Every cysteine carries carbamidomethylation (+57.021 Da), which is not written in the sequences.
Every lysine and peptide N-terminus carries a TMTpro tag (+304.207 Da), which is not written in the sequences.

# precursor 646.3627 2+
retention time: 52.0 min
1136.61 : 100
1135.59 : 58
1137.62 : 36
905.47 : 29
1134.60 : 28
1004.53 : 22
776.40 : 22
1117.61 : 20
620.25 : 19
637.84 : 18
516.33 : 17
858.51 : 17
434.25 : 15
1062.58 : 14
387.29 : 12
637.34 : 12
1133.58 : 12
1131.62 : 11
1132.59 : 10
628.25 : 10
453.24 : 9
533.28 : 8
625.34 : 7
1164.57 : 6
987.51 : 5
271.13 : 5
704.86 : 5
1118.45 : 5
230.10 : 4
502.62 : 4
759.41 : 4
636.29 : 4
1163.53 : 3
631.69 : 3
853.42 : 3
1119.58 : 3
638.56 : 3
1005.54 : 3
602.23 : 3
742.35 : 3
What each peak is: 387.29 is y3 +VLR, 516.33 is y4 +E, 858.51 is y7 +VNE, 434.25 is b1 +E, 533.28 is b2 +V, 776.40 is b4 +NE, 905.47 is b5 +E, 1004.53 is b6 +V, 1117.61 is b7 +L, 271.13 is y2-NH3, 628.25 is y5-NH3, 742.35 is y6-NH3, 987.51 is b6-NH3, 637.34 is precursor-H2O²⁺, 1005.54 is b6+i, 1118.45 is b7+i
Rank 1: EVNEEVLR
Est. probability: 0.99
Runners-up: none in contention
Theoretical neutral mass: 1290.7104 Da
Mass error: +0.3 ppm
Bonds covered: 6 of 7
Protein: 2-oxoadipate dioxygenase/decarboxylase (KY5_7873c, A0A291QME2)
Taxon: Streptomyces formicae
Observed mass: 1290.711 Da

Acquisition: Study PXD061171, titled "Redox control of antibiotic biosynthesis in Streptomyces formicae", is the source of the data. Organism(s): Streptomyces formicae. Sample details: material: whole-cell biomass; medium: SFM agar; time: 5 days growth. Digest: trypsin. Measured on Orbitrap Eclipse (CID). Fragment masses are of low resolution, good to about 0.5 m/z.